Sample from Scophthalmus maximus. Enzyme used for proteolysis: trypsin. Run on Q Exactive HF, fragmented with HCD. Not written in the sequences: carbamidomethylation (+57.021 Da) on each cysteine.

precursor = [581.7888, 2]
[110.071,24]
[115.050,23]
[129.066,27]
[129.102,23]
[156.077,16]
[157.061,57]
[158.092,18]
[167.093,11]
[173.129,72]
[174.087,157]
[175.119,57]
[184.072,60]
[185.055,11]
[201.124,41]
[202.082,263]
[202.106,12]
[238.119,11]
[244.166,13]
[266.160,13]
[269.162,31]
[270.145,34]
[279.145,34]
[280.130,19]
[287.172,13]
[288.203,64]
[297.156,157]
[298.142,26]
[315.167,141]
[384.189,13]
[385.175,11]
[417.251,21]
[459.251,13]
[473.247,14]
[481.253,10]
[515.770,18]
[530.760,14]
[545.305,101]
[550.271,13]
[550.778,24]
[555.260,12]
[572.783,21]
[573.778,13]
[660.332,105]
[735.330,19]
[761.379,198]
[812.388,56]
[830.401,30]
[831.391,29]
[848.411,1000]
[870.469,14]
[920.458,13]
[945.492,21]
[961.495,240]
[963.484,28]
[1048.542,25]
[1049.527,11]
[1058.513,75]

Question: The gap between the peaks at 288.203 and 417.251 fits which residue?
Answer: The observed gap, 129.048, agrees with the residue mass of glutamate (E), 129.043.

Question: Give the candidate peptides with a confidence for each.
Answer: NSISTDQELR (very high)

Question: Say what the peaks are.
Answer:
ion	m/z
y1-NH3+	158.09
int(SI-CO)	173.13
a2+	174.09
y1+	175.12
b2-H2O+	184.07
b2-NH3+	185.06
int(SI)	201.12
b2+	202.08
a3+	287.17
y2+	288.20
b3-H2O+	297.16
b3-NH3+	298.14
b3+	315.17
b4-H2O+	384.19
b4-NH3+	385.18
y3+	417.25
y8++	481.25
y4+	545.31
parent-H2O++	572.78
y5+	660.33
y6+	761.38
y7-H2O+	830.40
y7-NH3+	831.39
y7+	848.41
y8+	961.50

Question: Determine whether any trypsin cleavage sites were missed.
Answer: None present.

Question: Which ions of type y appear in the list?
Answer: y1, y2, y3, y4, y5, y6, y7 and y8.

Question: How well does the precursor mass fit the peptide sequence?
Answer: Calculation gives m/z 581.7886, hence an error of +0.4 ppm.